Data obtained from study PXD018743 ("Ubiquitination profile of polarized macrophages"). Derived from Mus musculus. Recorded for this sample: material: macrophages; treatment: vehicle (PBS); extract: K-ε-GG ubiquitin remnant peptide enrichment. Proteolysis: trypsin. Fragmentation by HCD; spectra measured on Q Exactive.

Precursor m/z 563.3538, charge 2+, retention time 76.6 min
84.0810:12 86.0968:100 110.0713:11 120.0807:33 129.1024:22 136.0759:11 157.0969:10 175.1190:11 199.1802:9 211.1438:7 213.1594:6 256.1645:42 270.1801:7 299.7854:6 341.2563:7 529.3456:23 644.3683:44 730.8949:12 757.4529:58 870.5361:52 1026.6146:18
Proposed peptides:
#1 VGVLLDILQR | 99%
Bond coverage: 7 of 9; Protein match: Caspase recruitment domain-containing protein 9 (Card9, A2AIV8); Order taken from the database: I7-Q9
Peak assignments: 175.1190 y_1 | 529.3456 y_4 | 644.3683 y_5 | 757.4529 y_6 | 870.5361 y_7 | 1026.6146 y_9 | 157.0969 b_2 | 256.1645 b_3 | 129.1024 a_2 | 213.1594 internal-VL | 270.1801 internal-GVL | 86.0968 L/I immonium